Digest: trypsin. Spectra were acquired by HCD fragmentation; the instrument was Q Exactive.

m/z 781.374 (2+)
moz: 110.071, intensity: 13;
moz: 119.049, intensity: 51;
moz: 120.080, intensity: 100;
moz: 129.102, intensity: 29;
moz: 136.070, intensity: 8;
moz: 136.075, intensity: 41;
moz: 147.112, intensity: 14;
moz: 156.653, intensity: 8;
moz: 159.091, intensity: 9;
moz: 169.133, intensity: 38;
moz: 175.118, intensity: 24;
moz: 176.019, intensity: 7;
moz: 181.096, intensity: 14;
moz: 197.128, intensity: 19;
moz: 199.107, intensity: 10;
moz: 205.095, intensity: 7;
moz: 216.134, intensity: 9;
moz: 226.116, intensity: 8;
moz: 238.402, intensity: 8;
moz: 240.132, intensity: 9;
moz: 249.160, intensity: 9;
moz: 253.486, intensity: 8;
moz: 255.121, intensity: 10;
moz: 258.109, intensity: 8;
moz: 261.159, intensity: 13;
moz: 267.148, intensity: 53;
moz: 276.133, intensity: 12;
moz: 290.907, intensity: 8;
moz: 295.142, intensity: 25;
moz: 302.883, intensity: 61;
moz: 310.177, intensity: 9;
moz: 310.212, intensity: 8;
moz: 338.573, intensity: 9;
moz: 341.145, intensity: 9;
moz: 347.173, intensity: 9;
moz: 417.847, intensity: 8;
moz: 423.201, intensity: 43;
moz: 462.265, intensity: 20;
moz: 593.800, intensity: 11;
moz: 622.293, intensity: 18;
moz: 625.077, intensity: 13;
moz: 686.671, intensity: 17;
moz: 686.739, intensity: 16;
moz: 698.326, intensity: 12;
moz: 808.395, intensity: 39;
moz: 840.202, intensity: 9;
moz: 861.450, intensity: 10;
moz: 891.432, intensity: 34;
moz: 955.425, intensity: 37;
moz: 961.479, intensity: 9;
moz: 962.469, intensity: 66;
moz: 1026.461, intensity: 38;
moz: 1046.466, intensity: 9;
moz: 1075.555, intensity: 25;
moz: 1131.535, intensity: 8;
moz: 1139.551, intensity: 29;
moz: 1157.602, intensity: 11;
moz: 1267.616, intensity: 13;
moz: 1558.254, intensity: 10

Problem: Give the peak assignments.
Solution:
* 120.08 = imm F
* 175.12 = y(1)
* 267.15 = a(2)
* 295.14 = b(2)
* 423.20 = b(3)
* 462.27 = y(4)
* 622.29 = y(5)
* 808.40 = y(7)
* 891.43 = y(8)-CH4SO
* 955.43 = y(8)
* 962.47 = y(9)-CH4SO
* 1026.46 = y(9)
* 1075.56 = y(10)-CH4SO
* 1139.55 = y(10)
* 1267.62 = y(11)

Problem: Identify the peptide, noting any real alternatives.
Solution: FFQLAM(ox)SVC(cam)SSLR [99%]

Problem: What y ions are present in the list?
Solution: y1, y4, y5, y7, y8, y9, y10 and y11.